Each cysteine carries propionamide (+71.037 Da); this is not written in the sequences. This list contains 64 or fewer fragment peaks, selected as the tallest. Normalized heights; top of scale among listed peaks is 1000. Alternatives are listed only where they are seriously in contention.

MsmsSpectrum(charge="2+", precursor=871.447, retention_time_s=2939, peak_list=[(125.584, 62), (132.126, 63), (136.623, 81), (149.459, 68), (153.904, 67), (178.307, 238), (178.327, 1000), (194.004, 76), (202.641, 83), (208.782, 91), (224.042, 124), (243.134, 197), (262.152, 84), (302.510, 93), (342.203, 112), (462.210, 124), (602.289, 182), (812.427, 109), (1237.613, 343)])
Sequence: LEVYPAGEAPIPGADSR (prob. 90%)
PTMs: none
Formula: C77H120N20O26
Monoisotopic mass: 1740.8683 Da
Share of listed intensity explained: 32%
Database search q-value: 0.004
Measured neutral mass: 1740.879 Da
Residues whose order the peaks leave open: L1-E2, P5-A9, P10-I11, P12-D15, S16-R17
Labelled peaks:
| m/z | ion |
|---|---|
| 243.134 | b2 |
| 262.152 | y2 |
| 342.203 | b3 |
| 602.289 | y6 |
| 812.427 | y8 |
| 1237.613 | y13 |

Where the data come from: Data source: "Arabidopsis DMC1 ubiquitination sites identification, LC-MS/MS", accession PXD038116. Conditions of this sample: organism: Arabidopsis thaliana; material: recombinant DMC1 protein purified from Escherichia coli; treatment: in vitro ubiquitination assay. The protein sample was treated with trypsin for digestion. For these measurements the instrument was Orbitrap Fusion Lumos.